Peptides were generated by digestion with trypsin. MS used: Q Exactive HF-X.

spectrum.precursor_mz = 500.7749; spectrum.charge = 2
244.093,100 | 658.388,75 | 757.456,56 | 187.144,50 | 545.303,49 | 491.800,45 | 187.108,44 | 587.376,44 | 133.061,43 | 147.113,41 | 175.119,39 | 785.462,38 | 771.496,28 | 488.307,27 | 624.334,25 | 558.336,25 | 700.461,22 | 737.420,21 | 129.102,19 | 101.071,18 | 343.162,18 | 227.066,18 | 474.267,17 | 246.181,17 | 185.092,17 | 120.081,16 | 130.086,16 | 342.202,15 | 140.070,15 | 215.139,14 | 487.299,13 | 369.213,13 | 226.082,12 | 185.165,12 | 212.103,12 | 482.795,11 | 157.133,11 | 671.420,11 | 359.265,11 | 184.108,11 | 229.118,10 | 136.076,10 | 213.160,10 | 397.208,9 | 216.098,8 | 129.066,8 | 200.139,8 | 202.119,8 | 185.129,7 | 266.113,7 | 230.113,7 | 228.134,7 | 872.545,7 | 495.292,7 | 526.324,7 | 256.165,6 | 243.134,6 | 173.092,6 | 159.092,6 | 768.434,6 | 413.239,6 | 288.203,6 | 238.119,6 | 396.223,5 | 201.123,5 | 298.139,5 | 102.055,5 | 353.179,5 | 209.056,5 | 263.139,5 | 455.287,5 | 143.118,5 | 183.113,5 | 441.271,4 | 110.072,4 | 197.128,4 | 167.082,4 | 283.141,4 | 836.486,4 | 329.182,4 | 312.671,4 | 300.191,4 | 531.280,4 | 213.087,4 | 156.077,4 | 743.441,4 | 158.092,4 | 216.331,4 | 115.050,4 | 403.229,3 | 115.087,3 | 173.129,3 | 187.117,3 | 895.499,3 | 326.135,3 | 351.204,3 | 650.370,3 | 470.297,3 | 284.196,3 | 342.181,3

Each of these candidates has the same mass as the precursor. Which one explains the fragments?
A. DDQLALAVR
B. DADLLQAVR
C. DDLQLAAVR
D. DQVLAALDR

Result: D, DQVLAALDR.

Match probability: 0.99
Fragment assignments:
mz,ion
244.09,b(2)
658.39,y(6)
757.46,y(7)
545.30,y(5)
175.12,y(1)
101.07,imm. Q
343.16,b(3)
227.07,b(2)-NH3
474.27,y(4)
226.08,b(2)-H2O
216.10,a(2)
256.17,LAA internal
158.09,y(1)-NH3
403.23,y(3)
326.14,b(3)-NH3
284.20,VLA internal